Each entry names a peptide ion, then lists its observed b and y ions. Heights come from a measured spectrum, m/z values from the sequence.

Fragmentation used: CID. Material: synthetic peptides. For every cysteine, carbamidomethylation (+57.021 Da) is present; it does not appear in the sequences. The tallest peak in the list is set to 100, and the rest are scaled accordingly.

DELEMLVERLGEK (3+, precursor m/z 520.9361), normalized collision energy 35
147.1128 1 y1
167.0921 1 y3++
245.0768 20 b2
276.1554 1 y2
301.6847 1 y5++
333.1768 1 y3
358.1609 4 b3
366.2060 2 y6++
415.7402 6 y7++
446.2609 1 y4
472.2822 4 y8++
487.2035 3 b4
537.8024 12 y9++
558.2737 1 b9++
602.3237 40 y10++
602.3621 40 y5
614.8157 1 b10++
618.2440 2 b5
643.3265 1 b11++
658.8658 100 y11++
707.8478 1 b12++
723.3871 2 y12++
731.3280 1 b6
731.4046 1 y6
830.3964 1 b7
830.4730 1 y7
943.5571 1 y8
959.4390 1 b8
1074.5975 1 y9
1115.5402 1 b9

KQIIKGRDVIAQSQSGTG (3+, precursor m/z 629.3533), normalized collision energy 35
177.0870 1 y2
234.1084 4 y3
242.1681 2 b4++
257.1608 1 b2
306.2156 1 b5++
321.1405 3 y4
370.2449 4 b3
412.7769 4 b7++
470.2903 9 b8++
483.3289 72 b4
519.8246 10 b9++
536.2311 14 y6
576.3666 37 b10++
609.8073 3 y12++
611.4239 43 b5
611.8851 43 b11++
638.3180 1 y13++
664.2897 5 y7
668.4454 3 b6
675.9144 52 b12++
702.3655 12 y14++
719.4304 22 b13++
735.3268 9 y8
758.9075 2 y15++
783.4597 100 b14++
815.4496 17 y16++
824.5465 3 b7
826.9758 84 b15++
848.4108 2 y9
855.4865 53 b16++
879.4789 64 y17++
906.0103 2 b17++
939.5734 1 b8
947.4792 1 y10
1038.6418 1 b9
1062.5062 1 y11
1151.7260 1 b10
1222.7631 1 b11
1275.6288 1 y13
1350.8217 1 b12

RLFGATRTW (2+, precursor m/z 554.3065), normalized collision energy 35
205.0972 16 y1
270.1924 6 b2
273.1634 1 b5++
282.1505 1 y4++
306.1448 24 y2
323.6872 1 b6++
346.1797 1 y6++
401.7378 100 b7++
417.2609 10 b3
474.2823 8 b4
476.2560 3 y8++
563.2936 6 y4
634.3307 6 y5
646.3671 24 b6
691.3522 20 y6
802.4683 3 b7
838.4206 45 y7
903.5159 3 b8
951.5047 47 y8

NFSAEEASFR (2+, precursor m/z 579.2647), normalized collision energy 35
175.1190 2 y1
262.1186 33 b2
305.1532 1 y5++
322.1874 9 y2
349.1506 6 b3
369.6745 1 y6++
405.1931 1 y7++
409.2194 17 y3
420.1878 3 b4
448.7090 1 y8++
480.2565 11 y4
522.2433 8 y9++
549.2303 7 b5
609.2991 14 y5
678.2729 4 b6
738.3417 26 y6
749.3101 7 b7
809.3788 28 y7
836.3421 4 b8
896.4108 100 y8
983.4105 1 b9
1043.4792 1 y9